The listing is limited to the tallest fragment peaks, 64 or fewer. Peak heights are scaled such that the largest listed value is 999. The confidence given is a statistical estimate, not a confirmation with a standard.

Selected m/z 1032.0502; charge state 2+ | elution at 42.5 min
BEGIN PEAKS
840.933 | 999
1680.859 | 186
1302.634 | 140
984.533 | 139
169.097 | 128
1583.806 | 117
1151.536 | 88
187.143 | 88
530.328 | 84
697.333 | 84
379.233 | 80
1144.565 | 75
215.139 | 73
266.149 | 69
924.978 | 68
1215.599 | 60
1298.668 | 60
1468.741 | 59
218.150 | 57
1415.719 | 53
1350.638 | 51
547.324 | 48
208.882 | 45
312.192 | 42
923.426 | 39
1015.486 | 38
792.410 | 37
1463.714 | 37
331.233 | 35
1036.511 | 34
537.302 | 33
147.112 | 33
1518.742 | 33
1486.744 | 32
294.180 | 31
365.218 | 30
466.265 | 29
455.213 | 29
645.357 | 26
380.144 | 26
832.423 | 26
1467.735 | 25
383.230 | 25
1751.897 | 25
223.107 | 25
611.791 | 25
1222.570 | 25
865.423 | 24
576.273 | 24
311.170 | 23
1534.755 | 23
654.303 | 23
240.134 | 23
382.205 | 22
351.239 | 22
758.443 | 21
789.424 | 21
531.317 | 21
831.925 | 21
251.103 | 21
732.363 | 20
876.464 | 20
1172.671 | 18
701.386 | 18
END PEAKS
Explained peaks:
- y1, 147.112
- PA internal, 169.097
- a2, 187.143
- b2, 215.139
- y2, 218.150
- PAP internal, 266.149
- b3-H2O, 294.180
- b3, 312.192
- y3, 331.233
- b4-H2O, 365.218
- LPAP internal, 379.233
- b4, 383.230
- PELD internal, 455.213
- PPALS internal, 466.265
- y5, 530.328
- PPALSA internal, 537.302
- PAPPAL internal, 547.324
- y6, 645.357
- y7, 758.443
- y15 2+, 792.410
- y16-H2O 2+, 831.925
- y16-NH3 2+, 832.423
- y16 2+, 840.933
- y18 2+, 924.978
- y9, 984.533
- y10, 1144.565
- y11, 1215.599
- y12, 1302.634
- y13, 1415.719
- y14-H2O, 1468.741
- y14, 1486.744
- y15, 1583.806
- y16, 1680.859
- y17, 1751.897
Ranked matches: {"TLPAPPALSAC[Carbamidomethyl]PELDAQIAK": "firm"}
Chemical formula: C91H151N23O29S | Calculated mass: 2062.0769 Da | Mass error: +4.3 ppm | Share of listed intensity explained: 76% | Bonds covered: 16 of 19 | Protein: Peptidase M16 inactive domain-containing protein (TGGT1_214490, S7W5N7) | Location: 302-321 | Neutral mass: 2062.086 Da

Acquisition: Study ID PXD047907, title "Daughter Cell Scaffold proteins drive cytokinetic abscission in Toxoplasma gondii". The origin of the sample is Toxoplasma gondii GT1. Tachyzoite lysates immunoprecipitated with anti-HA (Protein A beads); inputs urea/trypsin digested, IPs digested with iST kit (Trypsin/LysC); nanoLC C18 90 min gradient on Q Exactive HF, DDA top20 HCD. Sample conditions: material: tachyzoites. Protein cleavage by trypsin.